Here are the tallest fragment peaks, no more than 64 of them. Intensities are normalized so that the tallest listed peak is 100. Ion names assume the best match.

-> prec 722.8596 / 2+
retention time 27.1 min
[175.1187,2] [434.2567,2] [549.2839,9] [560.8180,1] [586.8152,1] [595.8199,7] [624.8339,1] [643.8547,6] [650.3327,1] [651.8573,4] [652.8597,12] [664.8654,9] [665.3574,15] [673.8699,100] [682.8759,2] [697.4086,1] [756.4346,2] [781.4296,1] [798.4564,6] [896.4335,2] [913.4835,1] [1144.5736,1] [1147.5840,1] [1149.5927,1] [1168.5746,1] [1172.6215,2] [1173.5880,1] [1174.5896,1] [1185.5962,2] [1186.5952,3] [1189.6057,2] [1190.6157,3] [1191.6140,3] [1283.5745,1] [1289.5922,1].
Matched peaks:
ion	m/z
y1	175.12
b1	434.26
b2	549.28
b8-98^2	586.82
b3	650.33
precursor-98^2	673.87
y6-98	697.41
y7-98	798.46
y7	896.43
y8-98	913.48
b8-98	1172.62
Proposed sequence: (+304.21)-EDTPSRLS(+79.97)R
Estimated probability: 0.50
Lower-ranked matches: (+304.21)-EDTPS(+79.97)RLSR (prob. 0.45)
Localization is not certain.
Organism: Homo sapiens

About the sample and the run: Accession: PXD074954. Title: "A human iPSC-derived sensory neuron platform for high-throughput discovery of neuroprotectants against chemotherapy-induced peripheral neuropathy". The sample material stems from Homo sapiens. Conditions of this sample: run type: fraction series; extract: Fe-NTA phosphopeptide enrichment; fraction: 17. Protease for the digest: trypsin. Spectra from Orbitrap Ascend, fragmentation method HCD.